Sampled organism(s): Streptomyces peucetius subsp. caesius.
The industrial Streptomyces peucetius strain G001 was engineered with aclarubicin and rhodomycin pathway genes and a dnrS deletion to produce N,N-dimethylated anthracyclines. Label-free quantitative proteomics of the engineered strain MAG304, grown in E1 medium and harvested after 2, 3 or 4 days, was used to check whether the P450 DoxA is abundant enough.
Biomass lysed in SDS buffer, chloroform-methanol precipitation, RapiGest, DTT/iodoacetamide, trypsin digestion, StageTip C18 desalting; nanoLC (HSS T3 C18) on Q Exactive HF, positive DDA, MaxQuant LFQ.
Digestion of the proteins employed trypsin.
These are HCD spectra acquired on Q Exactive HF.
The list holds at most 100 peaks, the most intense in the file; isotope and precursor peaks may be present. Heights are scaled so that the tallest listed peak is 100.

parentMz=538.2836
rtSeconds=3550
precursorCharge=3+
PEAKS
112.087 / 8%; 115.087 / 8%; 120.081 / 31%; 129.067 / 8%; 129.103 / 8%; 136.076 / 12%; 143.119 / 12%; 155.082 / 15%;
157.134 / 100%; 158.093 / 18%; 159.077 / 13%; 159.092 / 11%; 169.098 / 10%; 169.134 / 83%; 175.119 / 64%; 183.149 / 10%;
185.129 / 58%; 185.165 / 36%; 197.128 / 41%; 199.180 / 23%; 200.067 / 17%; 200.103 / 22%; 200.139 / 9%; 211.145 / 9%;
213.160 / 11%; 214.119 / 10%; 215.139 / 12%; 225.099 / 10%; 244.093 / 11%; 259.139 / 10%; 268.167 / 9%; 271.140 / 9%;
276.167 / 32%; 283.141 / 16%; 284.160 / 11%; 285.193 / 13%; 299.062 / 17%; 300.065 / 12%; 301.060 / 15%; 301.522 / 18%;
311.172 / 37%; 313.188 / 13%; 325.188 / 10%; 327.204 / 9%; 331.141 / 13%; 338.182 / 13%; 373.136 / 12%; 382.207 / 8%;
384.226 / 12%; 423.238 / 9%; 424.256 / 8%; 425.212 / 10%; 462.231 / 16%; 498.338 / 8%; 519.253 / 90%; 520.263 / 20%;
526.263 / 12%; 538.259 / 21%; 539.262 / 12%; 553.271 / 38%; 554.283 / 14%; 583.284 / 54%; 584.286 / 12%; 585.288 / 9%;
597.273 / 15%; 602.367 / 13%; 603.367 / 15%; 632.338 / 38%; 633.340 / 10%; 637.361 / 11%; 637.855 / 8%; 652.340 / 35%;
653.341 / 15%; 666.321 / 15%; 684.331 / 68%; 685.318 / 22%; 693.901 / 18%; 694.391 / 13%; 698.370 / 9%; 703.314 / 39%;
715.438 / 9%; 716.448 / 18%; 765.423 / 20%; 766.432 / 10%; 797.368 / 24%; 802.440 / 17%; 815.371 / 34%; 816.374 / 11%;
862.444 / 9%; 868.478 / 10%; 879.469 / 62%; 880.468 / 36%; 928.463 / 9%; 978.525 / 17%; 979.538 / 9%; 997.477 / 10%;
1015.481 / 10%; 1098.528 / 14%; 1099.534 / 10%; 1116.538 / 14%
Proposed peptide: ALAGAITSLMTGTSYR (0.99)
Theoretical neutral mass: 1611.8290 Da
Explained intensity: 33%
Measured neutral mass: 1611.829 Da
Order not shown by the fragments: A1-L2, A3-G4
What each peak is:
Imm-R-NH3 112.087
Imm-Y 136.076
a2+ 157.134
y1-NH3+ 158.093
y1+ 175.119
b2+ 185.129
int AGA 200.103
y5-H2O++ 283.141
a4+ 285.193
b4+ 313.188
y2+ 338.182
b5+ 384.226
y3+ 425.212
y4+ 526.263
y5+ 583.284
y5+ isotope 584.286
y5+ 2nd isotope 585.288
y6-H2O+ 666.321
y6+ 684.331
y7-H2O+ 797.368
y7+ 815.371
y7+ isotope 816.374
y8+ 928.463
y9-H2O+ 997.477
y9+ 1015.481
y10-H2O+ 1098.528
y10-H2O+ isotope 1099.534
y10+ 1116.538